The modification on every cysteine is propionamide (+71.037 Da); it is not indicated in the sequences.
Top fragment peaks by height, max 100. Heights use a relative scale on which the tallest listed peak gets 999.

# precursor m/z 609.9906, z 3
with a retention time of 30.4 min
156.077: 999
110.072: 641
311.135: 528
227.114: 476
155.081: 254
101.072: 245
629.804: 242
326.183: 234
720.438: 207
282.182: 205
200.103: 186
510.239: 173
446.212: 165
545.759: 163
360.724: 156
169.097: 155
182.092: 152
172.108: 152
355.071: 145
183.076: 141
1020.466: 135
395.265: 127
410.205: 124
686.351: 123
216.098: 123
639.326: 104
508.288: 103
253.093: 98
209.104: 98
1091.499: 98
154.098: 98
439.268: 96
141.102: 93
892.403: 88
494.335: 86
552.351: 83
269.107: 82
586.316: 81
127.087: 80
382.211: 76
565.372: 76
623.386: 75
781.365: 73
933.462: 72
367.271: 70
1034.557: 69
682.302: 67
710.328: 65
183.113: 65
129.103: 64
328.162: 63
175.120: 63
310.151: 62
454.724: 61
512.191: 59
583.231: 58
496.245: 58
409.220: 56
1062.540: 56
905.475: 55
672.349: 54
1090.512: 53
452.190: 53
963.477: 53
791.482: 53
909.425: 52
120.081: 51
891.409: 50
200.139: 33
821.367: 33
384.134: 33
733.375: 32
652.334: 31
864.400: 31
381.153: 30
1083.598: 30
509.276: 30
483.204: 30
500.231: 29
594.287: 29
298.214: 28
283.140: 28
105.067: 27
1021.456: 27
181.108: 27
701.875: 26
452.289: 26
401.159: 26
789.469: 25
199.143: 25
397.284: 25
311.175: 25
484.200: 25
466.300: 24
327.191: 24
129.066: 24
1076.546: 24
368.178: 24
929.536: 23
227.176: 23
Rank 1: QAQVVMHDQAPALIVAH
Reliability: very high
Chemical formula: C80H130N24O23S
Mass error: +2.1 ppm
Explained intensity: 77%
Bond coverage: 13 of 16
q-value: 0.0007
Termini: one end was not made by the enzyme
Interpreted peaks:
- 156.08: y1
- 227.11: y2
- 326.18: y3
- 439.27: y4
- 552.35: y5
- 623.39: y6
- 720.44: y7
- 360.72: y7^2
- 791.48: y8
- 1034.56: y10
- 586.32: y11^2
- 200.10: b2
- 328.16: b3
- 909.43: b8
- 209.10: y2-18
- 182.09: b2-18
- 183.08: b2-17
- 310.15: b3-18
- 311.14: b3-17
- 409.22: b4-18
- 410.21: b4-17
- 508.29: b5-18
- 509.28: b5-17
- 639.33: b6-18
- 891.41: b8-18
- 892.40: b8-17
- 446.21: b8-18^2
- 1020.47: b9-17
- 510.24: b9-18^2
- 1090.51: b10-18
- 1091.50: b10-17
- 545.76: b10-18^2
- 594.29: b11-18^2
- 629.80: b12-18^2
- 686.35: b13-18^2
- 101.07: a1
- 172.11: a2
- 141.10: internal AP-28
- 169.10: internal AP
- 199.14: internal VV
- 227.18: internal LI
- 253.09: internal HD
- 269.11: internal MH
- 282.18: internal PAL
- 298.21: internal ALI
- 368.18: internal VMH
- 381.15: internal HDQ
- 384.13: internal MHD
- 395.27: internal PALI
- 397.28: internal ALIV
- 452.19: internal HDQA
- 483.20: internal VMHD
- 494.34: internal PALIV
- 512.19: internal MHDQ
- 565.37: internal PALIVA
- 110.07: imm H

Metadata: Proteins were proteolysed with trypsin. Recorded on Q Exactive.